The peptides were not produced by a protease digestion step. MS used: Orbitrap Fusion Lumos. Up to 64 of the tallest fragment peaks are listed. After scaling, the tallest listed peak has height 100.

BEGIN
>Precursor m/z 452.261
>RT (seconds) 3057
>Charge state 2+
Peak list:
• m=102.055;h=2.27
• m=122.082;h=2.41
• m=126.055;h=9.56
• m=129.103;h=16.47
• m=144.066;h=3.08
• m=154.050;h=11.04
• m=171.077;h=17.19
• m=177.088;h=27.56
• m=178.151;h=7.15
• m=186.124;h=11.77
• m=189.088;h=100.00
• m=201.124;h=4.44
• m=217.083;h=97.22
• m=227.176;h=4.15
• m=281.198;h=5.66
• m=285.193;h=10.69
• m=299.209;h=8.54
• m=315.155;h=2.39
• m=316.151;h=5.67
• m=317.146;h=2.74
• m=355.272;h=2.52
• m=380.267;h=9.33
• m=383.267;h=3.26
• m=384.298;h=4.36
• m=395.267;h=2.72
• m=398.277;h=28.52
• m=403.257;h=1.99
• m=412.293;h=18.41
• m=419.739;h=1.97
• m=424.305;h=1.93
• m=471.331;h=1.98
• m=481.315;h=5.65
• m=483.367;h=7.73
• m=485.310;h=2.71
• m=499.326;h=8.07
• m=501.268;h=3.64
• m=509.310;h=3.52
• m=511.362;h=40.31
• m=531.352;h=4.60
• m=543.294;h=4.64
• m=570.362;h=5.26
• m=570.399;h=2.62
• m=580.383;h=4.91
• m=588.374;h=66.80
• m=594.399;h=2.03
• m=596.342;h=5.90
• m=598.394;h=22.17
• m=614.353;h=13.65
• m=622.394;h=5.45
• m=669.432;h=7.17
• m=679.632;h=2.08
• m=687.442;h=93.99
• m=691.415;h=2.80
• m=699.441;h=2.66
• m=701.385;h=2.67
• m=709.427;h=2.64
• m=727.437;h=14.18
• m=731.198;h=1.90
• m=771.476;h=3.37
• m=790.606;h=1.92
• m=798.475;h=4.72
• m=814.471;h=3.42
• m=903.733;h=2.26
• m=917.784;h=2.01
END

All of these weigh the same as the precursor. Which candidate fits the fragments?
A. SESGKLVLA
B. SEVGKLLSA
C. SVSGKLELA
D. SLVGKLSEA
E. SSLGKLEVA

Final answer: B, SEVGKLLSA.

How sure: very strong, 99%
Fragment matches: 189.088 a2 | 217.083 b2 | 687.442 y7 | 588.374 y6 | 398.277 int. VGKL | 177.088 y2 | 412.293 int. GKLL | 727.437 b7 | 614.353 b6 | 186.124 int. GK | 285.193 int. VGK | 299.209 int. GKL | 669.432 y7-18 | 596.342 b6-18 | 316.151 b3 | 570.362 y6-18 | 798.475 y8-18 | 531.352 y5 | 201.124 int. LS | 227.176 int. LL | 501.268 b5 | 814.471 b8 | 699.441 a7 | 709.427 b7-18 | 355.272 int. KLL | 102.055 E immonium | 403.257 y4